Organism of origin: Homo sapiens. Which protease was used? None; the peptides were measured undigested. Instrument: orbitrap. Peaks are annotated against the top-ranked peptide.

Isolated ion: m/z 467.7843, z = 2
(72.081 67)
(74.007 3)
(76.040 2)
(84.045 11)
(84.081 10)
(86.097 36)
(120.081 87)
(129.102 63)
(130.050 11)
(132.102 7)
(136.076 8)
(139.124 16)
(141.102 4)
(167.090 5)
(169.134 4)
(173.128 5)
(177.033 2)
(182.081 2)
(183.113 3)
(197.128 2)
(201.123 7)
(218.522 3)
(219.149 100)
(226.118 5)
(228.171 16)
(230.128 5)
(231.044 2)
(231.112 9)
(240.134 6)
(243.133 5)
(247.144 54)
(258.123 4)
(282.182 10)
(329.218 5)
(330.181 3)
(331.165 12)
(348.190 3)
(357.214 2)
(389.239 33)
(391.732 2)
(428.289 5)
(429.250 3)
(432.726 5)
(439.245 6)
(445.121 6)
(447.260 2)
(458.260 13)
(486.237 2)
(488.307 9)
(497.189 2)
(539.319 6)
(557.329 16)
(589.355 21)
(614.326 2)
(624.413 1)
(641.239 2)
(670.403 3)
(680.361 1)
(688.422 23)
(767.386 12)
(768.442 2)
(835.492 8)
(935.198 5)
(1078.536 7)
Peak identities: 132.10 y1, 389.24 y3, 488.31 y4, 589.36 y5, 688.42 y6, 835.49 y7, 247.14 b2, 447.26 b4, 243.13 y2-H2O, 429.25 b4-H2O, 219.15 a2, 173.13 VT-CO internal, 183.11 VT-H2O internal, 201.12 VT internal, 228.17 VK internal, 329.22 TVK internal, 330.18 FVT-H2O internal, 348.19 FVT internal, 357.21 VKE internal, 428.29 VTVK internal, 458.26 TVKE internal, 72.08 imm V, 84.05 imm E-H2O, 84.08 imm K-NH3, 86.10 imm L/I, 120.08 imm F
Sequence: VFVTVKEL
Assignment confidence: 0.99
Modifications: none
Bonds covered: 6 of 7
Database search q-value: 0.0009
From protein: Phosphatidate phosphatase LPIN1 (LPIN1, Q14693)
Residues: 11-18
Observed mass: 933.554 Da